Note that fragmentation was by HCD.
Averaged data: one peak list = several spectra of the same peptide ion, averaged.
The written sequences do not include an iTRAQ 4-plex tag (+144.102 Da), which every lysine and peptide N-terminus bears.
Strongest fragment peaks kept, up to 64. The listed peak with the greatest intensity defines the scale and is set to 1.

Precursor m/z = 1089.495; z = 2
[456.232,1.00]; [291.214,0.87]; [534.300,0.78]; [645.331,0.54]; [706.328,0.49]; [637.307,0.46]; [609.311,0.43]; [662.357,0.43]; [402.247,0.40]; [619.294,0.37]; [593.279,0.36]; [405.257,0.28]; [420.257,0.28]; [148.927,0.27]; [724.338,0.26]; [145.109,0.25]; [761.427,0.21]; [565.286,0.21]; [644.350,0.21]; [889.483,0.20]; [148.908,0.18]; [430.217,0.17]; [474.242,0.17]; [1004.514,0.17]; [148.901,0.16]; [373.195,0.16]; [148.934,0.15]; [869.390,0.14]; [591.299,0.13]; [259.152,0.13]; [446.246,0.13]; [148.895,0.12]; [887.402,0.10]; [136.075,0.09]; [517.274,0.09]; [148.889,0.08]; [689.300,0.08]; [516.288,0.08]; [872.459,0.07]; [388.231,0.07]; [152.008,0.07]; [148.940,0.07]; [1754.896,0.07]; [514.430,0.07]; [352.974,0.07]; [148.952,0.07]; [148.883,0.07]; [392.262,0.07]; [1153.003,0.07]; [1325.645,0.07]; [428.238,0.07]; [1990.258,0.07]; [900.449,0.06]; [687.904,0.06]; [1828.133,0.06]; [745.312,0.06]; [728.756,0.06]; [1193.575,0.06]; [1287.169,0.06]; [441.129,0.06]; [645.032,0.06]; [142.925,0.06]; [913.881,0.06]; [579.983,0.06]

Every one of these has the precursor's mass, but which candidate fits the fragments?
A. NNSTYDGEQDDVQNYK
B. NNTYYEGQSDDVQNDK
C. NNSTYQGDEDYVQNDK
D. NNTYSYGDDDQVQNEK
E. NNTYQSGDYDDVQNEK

Chosen: D (NNTYSYGDDDQVQNEK).

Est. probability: 99%
Assigned peaks: {"291.214": "y1 +K", "420.257": "y2 +E", "534.300": "y3 +N", "662.357": "y4 +Q", "761.427": "y5 +V", "889.483": "y6 +Q", "1004.514": "y7 +D", "259.152": "b1 +N", "373.195": "b2 +N", "474.242": "b3 +T", "637.307": "b4 +Y", "724.338": "b5 +S", "887.402": "b6 +Y", "402.247": "y2-H2O", "516.288": "y3-H2O", "517.274": "y3-NH3", "644.350": "y4-H2O", "645.331": "y4-NH3", "872.459": "y6-NH3", "456.232": "b3-H2O", "619.294": "b4-H2O", "706.328": "b5-H2O", "869.390": "b6-H2O", "446.246": "a3", "609.311": "a4", "136.075": "imm Y", "145.109": "tag ion"}